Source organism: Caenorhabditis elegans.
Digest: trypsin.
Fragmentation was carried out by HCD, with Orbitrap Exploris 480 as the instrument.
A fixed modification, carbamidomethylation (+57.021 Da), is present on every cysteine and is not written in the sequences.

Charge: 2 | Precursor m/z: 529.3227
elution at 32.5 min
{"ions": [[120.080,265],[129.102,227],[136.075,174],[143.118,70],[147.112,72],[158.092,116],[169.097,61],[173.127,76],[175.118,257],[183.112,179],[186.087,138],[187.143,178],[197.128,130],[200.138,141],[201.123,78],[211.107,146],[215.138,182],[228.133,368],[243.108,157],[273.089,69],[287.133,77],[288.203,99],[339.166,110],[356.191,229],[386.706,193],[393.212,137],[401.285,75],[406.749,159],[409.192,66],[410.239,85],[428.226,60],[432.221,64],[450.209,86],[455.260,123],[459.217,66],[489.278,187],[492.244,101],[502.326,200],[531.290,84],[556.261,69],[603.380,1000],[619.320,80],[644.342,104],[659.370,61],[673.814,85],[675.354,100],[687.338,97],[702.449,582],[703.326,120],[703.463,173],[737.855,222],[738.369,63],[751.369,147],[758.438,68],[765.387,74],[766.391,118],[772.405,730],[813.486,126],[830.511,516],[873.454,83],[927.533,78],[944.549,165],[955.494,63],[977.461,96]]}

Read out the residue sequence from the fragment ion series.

The precursor at m/z 529.3227 with charge 2+ has a neutral mass of 1056.631 Da.

y ladder from the C-terminus, baseline water + proton = 19.018:
y1 175.118: +156.100 = R
y2 288.203: +113.085 = L/I
y3 401.285: +113.082 = L/I
y5 603.380: +202.095 = maybe A + M, or T + T; order not shown
y6 702.449: +99.069 = V
y7 830.511: +128.062 = Q
y8 944.549: +114.038 = N
MH+ minus the last y ion: 113.09 = L/I

b fragments, read from the N-terminus, starting with one proton (1.007):
b2 228.133: +227.126 = maybe A + R, or L/I + N, or Q + V; order not shown
b3 356.191: +128.058 = Q
b4 455.260: +99.069 = V

From these steps alone: LNQV{202.095}LLR. L is written for L/I.

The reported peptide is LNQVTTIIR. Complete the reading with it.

TT weighs 202.095, for the gap of 202.095.
The whole peptide comes to 1056.629 Da, against 1056.631 measured.

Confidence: 0.99
Peak identities:
- y1-NH3, 158.09
- internal VT-CO, 173.13
- y1, 175.12
- internal VT-H2O, 183.11
- internal TI-CO, 187.14
- internal TI-H2O, 197.13
- a2, 200.14
- internal VT, 201.12
- b2-NH3, 211.11
- internal TI, 215.14
- b2, 228.13
- internal NQ, 243.11
- y2, 288.20
- b3-NH3, 339.17
- b3, 356.19
- y3, 401.29
- y7-H2O++, 406.75
- b4, 455.26
- y5, 603.38
- y6, 702.45
- y7-NH3, 813.49
- y7, 830.51
- y8, 944.55